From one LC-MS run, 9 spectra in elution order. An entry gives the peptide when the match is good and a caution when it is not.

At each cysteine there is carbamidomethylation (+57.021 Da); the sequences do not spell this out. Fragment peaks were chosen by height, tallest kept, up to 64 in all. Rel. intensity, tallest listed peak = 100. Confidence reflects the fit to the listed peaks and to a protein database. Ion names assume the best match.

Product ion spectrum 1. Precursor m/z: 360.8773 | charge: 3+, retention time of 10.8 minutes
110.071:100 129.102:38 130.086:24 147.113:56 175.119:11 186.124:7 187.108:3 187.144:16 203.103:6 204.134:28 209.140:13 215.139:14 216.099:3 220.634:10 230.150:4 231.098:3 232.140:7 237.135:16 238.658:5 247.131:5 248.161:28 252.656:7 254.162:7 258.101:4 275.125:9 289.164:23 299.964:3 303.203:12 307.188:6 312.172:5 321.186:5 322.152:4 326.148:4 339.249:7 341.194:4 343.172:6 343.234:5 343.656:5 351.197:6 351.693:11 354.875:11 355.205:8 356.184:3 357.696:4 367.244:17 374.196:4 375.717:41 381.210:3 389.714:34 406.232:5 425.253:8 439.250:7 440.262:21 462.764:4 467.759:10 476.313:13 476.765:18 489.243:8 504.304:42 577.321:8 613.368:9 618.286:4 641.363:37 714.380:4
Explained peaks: 147.113 is y1 +K | 204.134 is y2 +G | 303.203 is y3 +V | 440.262 is y4 +H | 220.634 is y4²⁺ | 577.321 is y5 +H | 289.164 is y5²⁺ | 714.380 is y6 +H | 357.696 is y6²⁺ | 462.764 is y8²⁺ +PI | 254.162 is b2 +RP | 367.244 is b3 +I | 504.304 is b4 +H | 252.656 is b4²⁺ | 641.363 is b5 +H | 321.186 is b5²⁺ | 389.714 is b6²⁺ +H | 439.250 is b7²⁺ +V | 467.759 is b8²⁺ +G | 129.102 is y1-H2O | 130.086 is y1-NH3 | 186.124 is y2-H2O | 187.108 is y2-NH3 | 237.135 is b2-NH3 | 175.119 is b3-H2O²⁺ | 339.249 is a3 | 476.313 is a4 | 613.368 is a5 | 354.875 is p-H2O³⁺ | 355.205 is p-NH3³⁺ | 247.131 is internal-HH-CO | 275.125 is internal-HH | 374.196 is internal-HHV | 110.071 is Imm-H
Ranking: {"RPIHHHVGK": "almost certain"}

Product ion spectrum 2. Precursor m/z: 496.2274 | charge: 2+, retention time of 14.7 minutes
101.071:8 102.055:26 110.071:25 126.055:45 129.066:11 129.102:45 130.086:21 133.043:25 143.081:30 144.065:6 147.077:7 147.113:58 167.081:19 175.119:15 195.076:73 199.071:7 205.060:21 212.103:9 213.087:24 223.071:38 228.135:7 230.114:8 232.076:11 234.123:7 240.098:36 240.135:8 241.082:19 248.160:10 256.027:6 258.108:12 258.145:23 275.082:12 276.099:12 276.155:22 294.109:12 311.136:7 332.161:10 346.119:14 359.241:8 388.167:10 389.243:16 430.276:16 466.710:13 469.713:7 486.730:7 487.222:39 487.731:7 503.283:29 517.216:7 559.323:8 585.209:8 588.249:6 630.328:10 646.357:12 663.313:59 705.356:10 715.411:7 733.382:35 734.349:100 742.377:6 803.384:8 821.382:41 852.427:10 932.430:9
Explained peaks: 147.113 is y1 +K | 276.155 is y2 +E | 389.243 is y3 +L | 503.283 is y4 +N | 663.313 is y5 +C | 332.161 is y5²⁺ | 734.349 is y6 +A | 821.382 is y7 +S | 258.108 is b2 +[Acetyl]-QS | 129.102 is y1-H2O | 130.086 is y1-NH3 | 258.145 is y2-H2O | 240.098 is b2-H2O | 241.082 is b2-NH3 | 311.136 is b3-H2O | 585.209 is b5-H2O | 143.081 is a1 | 230.114 is a2 | 487.222 is p-H2O²⁺ | 228.135 is internal-NL | 232.076 is internal-AC | 275.082 is internal-CN | 346.119 is internal-ACN | 388.167 is internal-CNL | 101.071 is Imm-Q | 102.055 is Imm-E | 133.043 is Imm-C(cam)
Ranking: {"[Acetyl]-QSACNLEK": "almost certain"}

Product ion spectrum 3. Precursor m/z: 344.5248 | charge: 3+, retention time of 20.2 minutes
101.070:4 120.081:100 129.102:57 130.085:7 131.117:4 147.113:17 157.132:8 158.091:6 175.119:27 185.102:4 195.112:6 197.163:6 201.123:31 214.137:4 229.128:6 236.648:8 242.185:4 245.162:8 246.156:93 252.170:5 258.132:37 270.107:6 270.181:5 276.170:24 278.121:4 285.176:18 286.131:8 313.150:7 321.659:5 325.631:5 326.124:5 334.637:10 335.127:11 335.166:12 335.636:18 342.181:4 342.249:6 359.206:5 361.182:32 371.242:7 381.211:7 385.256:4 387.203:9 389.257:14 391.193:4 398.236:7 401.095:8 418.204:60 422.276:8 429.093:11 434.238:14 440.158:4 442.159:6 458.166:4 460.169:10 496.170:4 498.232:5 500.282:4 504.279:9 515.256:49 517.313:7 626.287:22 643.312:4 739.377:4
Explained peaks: 175.119 is y1 +R | 246.156 is y2 +A | 361.182 is y3 +D | 418.204 is y4 +G | 515.256 is y5 +P | 258.132 is y5²⁺ | 643.312 is y6 +Q | 276.170 is b2 +FK | 389.257 is b3 +I | 517.313 is b4 +Q | 158.091 is y1-NH3 | 229.128 is y2-NH3 | 498.232 is y5-NH3 | 626.287 is y6-NH3 | 739.377 is y7-NH3 | 434.238 is y8-NH3²⁺ | 371.242 is b3-H2O | 500.282 is b4-NH3 | 242.185 is internal-KI | 270.107 is internal-PGD | 101.070 is Imm-Q | 120.081 is Imm-F
Ranking: {"FKIQPGDAR": "almost certain"}

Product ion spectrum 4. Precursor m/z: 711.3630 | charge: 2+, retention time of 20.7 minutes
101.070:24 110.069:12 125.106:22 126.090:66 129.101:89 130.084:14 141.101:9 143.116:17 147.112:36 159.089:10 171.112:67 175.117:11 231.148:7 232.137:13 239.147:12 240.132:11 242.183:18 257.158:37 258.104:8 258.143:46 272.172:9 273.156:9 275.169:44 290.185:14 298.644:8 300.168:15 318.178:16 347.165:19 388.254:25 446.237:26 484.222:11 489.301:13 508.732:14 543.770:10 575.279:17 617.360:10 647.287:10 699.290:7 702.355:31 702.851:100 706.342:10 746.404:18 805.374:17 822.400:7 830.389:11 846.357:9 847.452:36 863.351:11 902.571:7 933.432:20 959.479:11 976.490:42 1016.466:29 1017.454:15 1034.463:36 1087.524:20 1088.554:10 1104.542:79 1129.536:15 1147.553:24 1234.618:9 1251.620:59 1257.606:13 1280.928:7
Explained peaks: 147.112 is y1 +K | 275.169 is y2 +Q | 388.254 is y3 +I | 489.301 is y4 +T | 617.360 is y5 +Q | 746.404 is y6 +E | 847.452 is y7 +T | 976.490 is y8 +E | 1104.542 is y9 +Q | 1251.620 is y10 +F | 171.112 is b1 +[Acetyl]-K | 318.178 is b2 +F | 446.237 is b3 +Q | 575.279 is b4 +E | 805.374 is b6 +TE | 933.432 is b7 +Q | 1034.463 is b8 +T | 1147.553 is b9 +I | 129.101 is y1-H2O | 130.084 is y1-NH3 | 257.158 is y2-H2O | 258.143 is y2-NH3 | 959.479 is y8-NH3 | 1087.524 is y9-NH3 | 543.770 is y9-H2O²⁺ | 300.168 is b2-H2O | 1016.466 is b8-H2O | 1017.454 is b8-NH3 | 508.732 is b8-H2O²⁺ | 1129.536 is b9-H2O | 1257.606 is b10-H2O | 143.116 is a1 | 290.185 is a2 | 702.355 is p-H2O²⁺ | 702.851 is p-NH3²⁺ | 101.070 is Imm-Q
Ranking: {"[Acetyl]-KFQETEQTIQK": "almost certain"}

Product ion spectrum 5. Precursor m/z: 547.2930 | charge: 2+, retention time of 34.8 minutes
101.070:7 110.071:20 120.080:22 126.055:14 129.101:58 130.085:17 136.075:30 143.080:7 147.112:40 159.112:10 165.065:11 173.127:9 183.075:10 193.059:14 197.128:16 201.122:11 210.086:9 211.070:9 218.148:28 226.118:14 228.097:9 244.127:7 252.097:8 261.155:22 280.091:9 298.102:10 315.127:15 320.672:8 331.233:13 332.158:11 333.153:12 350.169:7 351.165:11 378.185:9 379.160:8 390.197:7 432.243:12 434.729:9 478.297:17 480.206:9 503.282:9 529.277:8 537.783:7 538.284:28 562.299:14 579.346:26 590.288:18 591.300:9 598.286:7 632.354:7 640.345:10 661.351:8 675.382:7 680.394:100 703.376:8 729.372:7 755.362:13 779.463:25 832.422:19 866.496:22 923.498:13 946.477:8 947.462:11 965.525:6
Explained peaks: 147.112 is y1 +K | 218.148 is y2 +A | 331.233 is y3 +L | 478.297 is y4 +F | 579.346 is y5 +T | 680.394 is y6 +T | 779.463 is y7 +V | 866.496 is y8 +S | 228.097 is b2 +[Acetyl]-QG | 315.127 is b3 +S | 129.101 is y1-H2O | 130.085 is y1-NH3 | 201.122 is y2-NH3 | 210.086 is b2-H2O | 211.070 is b2-NH3 | 298.102 is b3-NH3 | 598.286 is b6-H2O | 143.080 is a1 | 538.284 is p-H2O²⁺ | 226.118 is internal-GSV-H2O | 244.127 is internal-GSV | 332.158 is internal-TTF-H2O | 350.169 is internal-TTF | 101.070 is Imm-Q | 120.080 is Imm-F
Ranking: {"[Acetyl]-QGSVTTFLAK": "almost certain"}

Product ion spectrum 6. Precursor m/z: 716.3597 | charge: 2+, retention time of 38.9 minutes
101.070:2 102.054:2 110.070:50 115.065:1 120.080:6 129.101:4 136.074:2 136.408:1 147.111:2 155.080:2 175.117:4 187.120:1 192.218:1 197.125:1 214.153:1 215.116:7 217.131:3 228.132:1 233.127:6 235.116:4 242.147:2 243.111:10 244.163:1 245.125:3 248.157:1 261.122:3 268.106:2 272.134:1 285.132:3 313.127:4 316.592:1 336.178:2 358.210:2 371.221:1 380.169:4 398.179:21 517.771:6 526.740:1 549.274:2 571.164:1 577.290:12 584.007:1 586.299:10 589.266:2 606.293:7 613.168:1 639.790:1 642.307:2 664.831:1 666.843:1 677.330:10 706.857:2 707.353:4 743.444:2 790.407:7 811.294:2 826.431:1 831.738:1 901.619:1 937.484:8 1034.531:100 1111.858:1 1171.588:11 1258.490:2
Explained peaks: 175.117 is y1 +R | 549.274 is y4 +PYN | 606.293 is y5 +G | 677.330 is y6 +A | 790.407 is y7 +I | 937.484 is y8 +F | 1034.531 is y9 +P | 517.771 is y9²⁺ | 1171.588 is y10 +H | 586.299 is y10²⁺ | 261.122 is b2 +[Acetyl]-AF | 398.179 is b3 +H | 272.134 is y2-NH3 | 589.266 is y5-NH3 | 243.111 is b2-H2O | 380.169 is b3-H2O | 233.127 is a2 | 707.353 is p-H2O²⁺ | 155.080 is internal-GP | 217.131 is internal-PF-CO | 235.116 is internal-HP | 242.147 is internal-IAG | 245.125 is internal-PF | 285.132 is internal-FH | 358.210 is internal-PFI | 110.070 is Imm-H | 120.080 is Imm-F | 136.074 is Imm-Y
Ranking: {"[Acetyl]-AFHPFIAGPYNR": "almost certain"}

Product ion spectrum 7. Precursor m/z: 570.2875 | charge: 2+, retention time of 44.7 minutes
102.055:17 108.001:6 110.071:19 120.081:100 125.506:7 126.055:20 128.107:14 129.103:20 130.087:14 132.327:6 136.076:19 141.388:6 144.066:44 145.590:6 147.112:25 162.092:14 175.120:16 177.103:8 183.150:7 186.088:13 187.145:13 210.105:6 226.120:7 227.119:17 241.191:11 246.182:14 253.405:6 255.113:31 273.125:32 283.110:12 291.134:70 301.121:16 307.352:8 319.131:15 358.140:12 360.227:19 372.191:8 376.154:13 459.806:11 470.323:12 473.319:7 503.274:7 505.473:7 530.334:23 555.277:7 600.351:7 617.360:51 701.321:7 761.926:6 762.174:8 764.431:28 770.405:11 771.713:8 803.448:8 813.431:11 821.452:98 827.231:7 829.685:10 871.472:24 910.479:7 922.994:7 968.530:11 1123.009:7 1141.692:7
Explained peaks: 147.112 is y1 +K | 246.182 is y2 +V | 360.227 is y3 +N | 530.334 is y5 +GL | 617.360 is y6 +S | 764.431 is y7 +F | 821.452 is y8 +G | 968.530 is y9 +F | 319.131 is b2 +[Acetyl]-EF | 376.154 is b3 +G | 129.103 is y1-H2O | 130.087 is y1-NH3 | 803.448 is y8-H2O | 301.121 is b2-H2O | 358.140 is b3-H2O | 144.066 is a1 | 291.134 is a2 | 372.191 is internal-SGLN | 102.055 is Imm-E | 120.081 is Imm-F
Ranking: {"[Acetyl]-EFGFSGLNVK": "almost certain"}

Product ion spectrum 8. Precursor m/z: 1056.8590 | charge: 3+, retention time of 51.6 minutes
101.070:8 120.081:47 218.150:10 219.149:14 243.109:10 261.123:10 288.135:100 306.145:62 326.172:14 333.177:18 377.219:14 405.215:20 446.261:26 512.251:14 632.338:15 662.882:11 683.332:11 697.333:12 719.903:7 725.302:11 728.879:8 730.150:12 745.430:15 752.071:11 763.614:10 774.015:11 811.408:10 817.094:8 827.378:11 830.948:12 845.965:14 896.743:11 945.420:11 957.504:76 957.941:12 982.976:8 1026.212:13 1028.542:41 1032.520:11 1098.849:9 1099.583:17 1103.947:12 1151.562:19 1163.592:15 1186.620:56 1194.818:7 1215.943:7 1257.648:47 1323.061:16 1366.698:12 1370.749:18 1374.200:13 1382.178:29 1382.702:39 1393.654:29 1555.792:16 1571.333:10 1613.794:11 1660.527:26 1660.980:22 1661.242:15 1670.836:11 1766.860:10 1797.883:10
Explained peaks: 218.150 is y2 +AK | 333.177 is y3 +D | 446.261 is y4 +I | 632.338 is y5 +W | 745.430 is y6 +L | 957.504 is y8 +PD | 1028.542 is y9 +A | 1099.583 is y10 +A | 1186.620 is y11 +S | 1257.648 is y12 +A | 1370.749 is y13 +L | 1555.792 is y15 +GQ | 1382.178 is y26²⁺ | 306.145 is b3 +GTF | 405.215 is b4 +V | 1151.562 is b11 | 1797.883 is b17 | 288.135 is b3-H2O | 982.976 is b19-NH3²⁺ | 377.219 is a4 | 243.109 is internal-GGQ | 326.172 is internal-PDI | 512.251 is internal-PDLW | 101.070 is Imm-Q | 120.081 is Imm-F
Ranking: {"GTFVPDILHGNFQEGGQLASAAPDLWIDAK via the M+1 peak": "more likely than not", "GTFVPDILHGN[Deamidated]FQEGGQLASAAPDLWIDAK": "less likely", "GTFVPDILHGNFQ[Deamidated]EGGQLASAAPDLWIDAK": "less likely"}

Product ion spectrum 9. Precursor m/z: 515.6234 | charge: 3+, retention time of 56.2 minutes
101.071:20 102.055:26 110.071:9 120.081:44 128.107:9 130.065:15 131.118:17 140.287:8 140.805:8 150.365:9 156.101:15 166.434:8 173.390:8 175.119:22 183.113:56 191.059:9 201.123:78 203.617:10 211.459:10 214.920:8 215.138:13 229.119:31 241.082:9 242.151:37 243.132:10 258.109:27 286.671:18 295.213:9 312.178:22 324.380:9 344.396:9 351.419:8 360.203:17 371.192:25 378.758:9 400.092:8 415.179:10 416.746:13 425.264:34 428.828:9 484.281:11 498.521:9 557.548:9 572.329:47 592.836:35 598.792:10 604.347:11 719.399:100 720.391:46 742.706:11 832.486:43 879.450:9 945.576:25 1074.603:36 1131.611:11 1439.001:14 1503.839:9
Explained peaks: 175.119 is y1 +R | 312.178 is y2 +H | 425.264 is y3 +L | 572.329 is y4 +F | 286.671 is y4²⁺ | 719.399 is y5 +F | 360.203 is y5²⁺ | 832.486 is y6 +I | 416.746 is y6²⁺ | 945.576 is y7 +L | 1074.603 is y8 +E | 229.119 is b2 +EV | 592.836 is y9-H2O²⁺ | 102.055 is a1 | 201.123 is a2 | 215.138 is internal-EL-CO | 242.151 is internal-LQ | 243.132 is internal-EL | 258.109 is internal-QE | 371.192 is internal-LQE | 484.281 is internal-LQEL | 101.071 is Imm-Q | 110.071 is Imm-H | 120.081 is Imm-F
Ranking: {"EVLQELIFFLHR via the M+1 peak": "highly likely"}

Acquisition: The sample material stems from Homo sapiens. Proteins were digested with trypsin. Tandem mass spectra were obtained by HCD.